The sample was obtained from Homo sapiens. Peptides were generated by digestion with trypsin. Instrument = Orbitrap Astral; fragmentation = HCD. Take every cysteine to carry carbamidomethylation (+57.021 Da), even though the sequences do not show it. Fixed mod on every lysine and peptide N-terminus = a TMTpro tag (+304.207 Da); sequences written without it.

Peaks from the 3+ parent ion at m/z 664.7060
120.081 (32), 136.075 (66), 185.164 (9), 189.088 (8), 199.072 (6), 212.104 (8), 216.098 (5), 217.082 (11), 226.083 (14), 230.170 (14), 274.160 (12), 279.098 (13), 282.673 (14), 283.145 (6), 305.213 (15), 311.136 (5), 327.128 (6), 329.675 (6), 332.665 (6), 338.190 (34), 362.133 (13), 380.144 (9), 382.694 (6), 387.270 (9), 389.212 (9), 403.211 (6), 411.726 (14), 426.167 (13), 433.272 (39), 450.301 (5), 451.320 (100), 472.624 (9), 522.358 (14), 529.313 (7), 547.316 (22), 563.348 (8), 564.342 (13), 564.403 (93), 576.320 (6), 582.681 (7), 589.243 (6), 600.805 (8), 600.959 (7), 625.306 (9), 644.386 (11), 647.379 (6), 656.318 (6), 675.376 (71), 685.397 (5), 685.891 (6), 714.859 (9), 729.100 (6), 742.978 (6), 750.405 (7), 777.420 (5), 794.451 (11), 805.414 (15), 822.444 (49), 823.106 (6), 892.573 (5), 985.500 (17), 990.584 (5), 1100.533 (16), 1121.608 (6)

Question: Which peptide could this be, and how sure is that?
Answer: QNQFYDTQVIK [0.99]

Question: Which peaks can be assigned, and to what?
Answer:
mz,ion
120.081,imm. F
136.075,imm. Y
189.088,DT-CO internal
199.072,DT-H2O internal
217.082,DT internal
279.098,YD internal
283.145,FY-CO internal
305.213,intact tag
311.136,FY internal
362.133,YDT-H2O internal
380.144,YDT internal
426.167,FYD internal
433.272,b1
451.320,y1
547.316,b2
564.403,y2
647.379,a3
675.376,b3
794.451,a4
805.414,b4-NH3
822.444,b4
892.573,y5
985.500,b5
990.584,y6-NH3
1100.533,b6